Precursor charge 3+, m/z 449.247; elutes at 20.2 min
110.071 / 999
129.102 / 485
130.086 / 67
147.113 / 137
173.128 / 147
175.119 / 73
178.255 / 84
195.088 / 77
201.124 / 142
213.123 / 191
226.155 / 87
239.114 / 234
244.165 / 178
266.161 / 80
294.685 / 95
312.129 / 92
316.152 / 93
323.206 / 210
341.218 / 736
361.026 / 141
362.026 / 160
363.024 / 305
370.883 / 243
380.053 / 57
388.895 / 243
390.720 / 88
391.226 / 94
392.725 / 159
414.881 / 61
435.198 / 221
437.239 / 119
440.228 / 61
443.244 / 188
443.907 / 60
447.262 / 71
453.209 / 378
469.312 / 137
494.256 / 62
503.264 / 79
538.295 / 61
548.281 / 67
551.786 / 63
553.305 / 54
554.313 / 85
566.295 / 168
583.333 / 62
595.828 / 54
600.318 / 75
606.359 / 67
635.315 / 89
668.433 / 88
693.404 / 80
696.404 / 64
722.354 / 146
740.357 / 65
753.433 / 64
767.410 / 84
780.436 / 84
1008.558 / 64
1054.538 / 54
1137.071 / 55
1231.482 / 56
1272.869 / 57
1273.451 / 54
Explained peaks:
y_1	147.113
y_2	244.165
y_3	341.218
y_4	469.312
y_6	693.404
y_7	780.436
y_7++	390.720
y_8++	447.262
y_10++	554.313
b_2	239.114
b_4	453.209
b_5	566.295
b_7	740.357
b_9++	503.264
b_10++	551.786
b_11++	600.318
y_1-H2O	129.102
y_1-NH3	130.086
y_2-H2O	226.155
y_3-H2O	323.206
y_11-H2O++	595.828
b_4-H2O	435.198
b_5-H2O	548.281
b_6-H2O	635.315
b_7-H2O	722.354
b_9-H2O++	494.256
a_5	538.295
p-H2O+++	443.244
int. TV-CO	173.128
int. TV	201.124
int. HK	266.161
int. SSH	312.129
int. TVD	316.152
int. SSHK	440.228
imm H	110.071
Proposed peptide: HTVDISSHKPPK
Confidence: 99%
PTMs: none; Monoisotopic mass: 1344.7150 Da; Share of listed intensity explained: 67%; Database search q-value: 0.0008; From protein: Ras-related protein Rab-20 (RAB20, Q9NX57); Neutral mass: 1344.719 Da

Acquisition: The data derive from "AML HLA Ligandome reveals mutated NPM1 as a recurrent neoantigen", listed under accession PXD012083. The sample was taken from Homo sapiens. Conditions of this sample: clinical group: acute myeloid leukemia; extract: HLA-bound peptides (immunoprecipitation). No digest: the peptides were measured without adding a protease. Peptides were fragmented with HCD.